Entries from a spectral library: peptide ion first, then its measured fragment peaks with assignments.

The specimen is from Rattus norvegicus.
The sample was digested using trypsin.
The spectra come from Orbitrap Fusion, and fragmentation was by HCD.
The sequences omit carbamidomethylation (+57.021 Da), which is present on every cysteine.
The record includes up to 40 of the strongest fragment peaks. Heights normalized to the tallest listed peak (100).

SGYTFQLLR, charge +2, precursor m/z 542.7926
120.081 7 Imm-F
127.087 21
136.076 100 Imm-Y
145.061 6 b_2
155.082 29
175.119 17 y_1
201.123 68
229.118 27
265.118 6 internal YT
268.166 6
278.664 8
288.204 5 y_2
300.156 7
308.124 8 b_3
325.186 7
391.160 6 b_4-H2O
401.289 8 y_3
410.276 7
529.345 30 y_4
556.318 21
564.700 6
574.330 14
601.368 10
627.357 22
645.368 26
646.370 27
676.415 50 y_5
700.431 10
758.454 5
759.457 9 y_6-H2O
777.462 75 y_6
787.463 33
797.460 8
815.478 18
816.473 33
858.503 41
928.551 6
929.560 12
940.520 9 y_7
1046.583 5
Chance of being right: 99%

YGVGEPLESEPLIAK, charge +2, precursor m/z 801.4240
121.848 5
129.102 8 y_1-H2O
136.076 9 Imm-Y
183.149 5 internal PL-CO
187.071 7 internal GE
211.145 7 internal PL
213.088 15
218.151 9 y_2
221.092 20 b_2
286.140 5 internal VGE
320.160 9 b_3
326.172 9
331.234 6 y_3
343.163 8 internal GVGE
377.181 6 b_4
407.156 8
441.201 6
478.233 16 a_5
488.217 5 b_5-H2O
496.759 6
498.219 28
506.221 12 b_5
541.372 21 y_5
548.815 21 y_10^2+
556.258 7 internal PLESE
583.309 5
612.312 7
670.415 5 y_6
757.447 14 y_7
879.484 9
886.493 11 y_8
940.516 10
992.515 77
999.555 5 y_9
1004.539 5
1096.625 100 y_10
1162.622 6
1225.679 6 y_11
1277.656 10
1282.677 24 y_12
Chance of being right: 99%

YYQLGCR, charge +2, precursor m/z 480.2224
119.049 2
136.076 100 Imm-Y
143.081 2
147.045 2
171.076 5
175.119 6 y_1
181.097 2
197.129 3
219.113 1
242.114 3
267.117 2
292.129 5 internal YQ
299.139 53 a_2
308.155 11
327.133 8 b_2
335.147 2 y_2
375.143 2 y_3-NH3
392.171 26 y_3
398.693 2 y_6^2+
447.724 3
455.193 5 b_3
488.228 2 y_4-NH3
505.255 41 y_4
566.305 2
598.280 2
615.303 8
616.288 21 y_5-NH3
630.308 2
633.313 74 y_5
653.333 2
664.413 2
717.335 2
724.371 1
761.339 2
779.350 2 y_6-NH3
781.394 2
788.379 2
796.377 25 y_6
845.398 3
861.479 2
Chance of being right: 99%

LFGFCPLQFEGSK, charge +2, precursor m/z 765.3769
120.081 37 Imm-F
133.043 17 Imm-C(cam)
147.113 3 y_1
165.102 3
177.102 5 internal FG-CO
205.097 5 internal FG
222.124 3
233.165 47 a_2
261.160 23 b_2
291.166 9 y_3
308.106 4 internal FC
318.181 25 b_3
339.204 4 internal PLQ
352.165 5 internal FGF
365.127 10 internal GFC
387.201 3
420.210 6 y_4
437.255 11
453.238 3 y_8^2+
478.212 3
482.274 2
512.196 5 internal FGFC
533.254 16 y_9^2+
567.278 12 y_5
597.287 4
615.319 4
678.309 4 y_6-NH3
695.337 11 y_6
708.836 4 y_12^2+
713.830 4
808.423 6 y_7
887.453 3 y_8-H2O
905.471 100 y_8
1047.488 3 y_9-H2O
1048.475 4 y_9-NH3
1065.503 42 y_9
1212.574 8 y_10
1269.592 45 y_11
1271.572 4
1416.657 3 y_12
Chance of being right: 99%

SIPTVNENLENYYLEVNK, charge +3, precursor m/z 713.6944
129.102 10 y_1-H2O
136.076 66 Imm-Y
147.113 7 y_1
173.128 100 a_2
181.097 7 internal PT-H2O
199.108 8 internal PT
201.123 21 b_2
243.133 7 internal LE
244.093 7 internal NE
244.131 5 y_2-NH3
250.119 7
261.156 25 y_2
280.166 8 b_3-H2O
298.176 6 b_3
328.157 5
360.224 17 y_3
412.220 9 internal PTVN
489.267 25 y_4
541.261 13 internal PTVNE
587.773 11
602.350 45 y_5
638.280 12
655.304 25 internal PTVNEN
751.362 10
765.413 47 y_6
768.389 14
880.408 7
897.431 9
928.478 19 y_7
961.464 5 y_16-NH3^2+
969.973 11 y_16^2+
994.452 6
1011.473 12
1025.491 5 y_8-NH3
1042.519 30 y_8
1154.538 8 y_9-NH3
1171.564 15 y_9
1174.540 8
1284.651 6 y_10
1398.694 5 y_11
Chance of being right: 99%

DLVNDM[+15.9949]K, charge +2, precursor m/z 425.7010
113.072 2
115.087 2
120.081 2
129.102 5 y_1-H2O
133.394 2
136.075 3
141.102 4
147.113 4 y_1
156.102 3
175.119 15
183.114 6
185.165 2
201.123 100 a_2
214.116 2 internal VN
214.916 3
223.108 2
229.118 24 b_2
230.150 5 y_2-CH4SO
237.122 10
294.148 11 y_2
329.145 4 internal VND
331.121 2
345.176 3 y_3-CH4SO
377.107 2
382.649 4
408.242 3
409.175 7 y_3
411.157 5
459.222 10 y_4-CH4SO
506.192 3 y_4-NH3
523.216 24 y_4
558.289 25 y_5-CH4SO
585.299 5
605.257 3 y_5-NH3
622.286 37 y_5
682.331 3
Chance of being right: 99%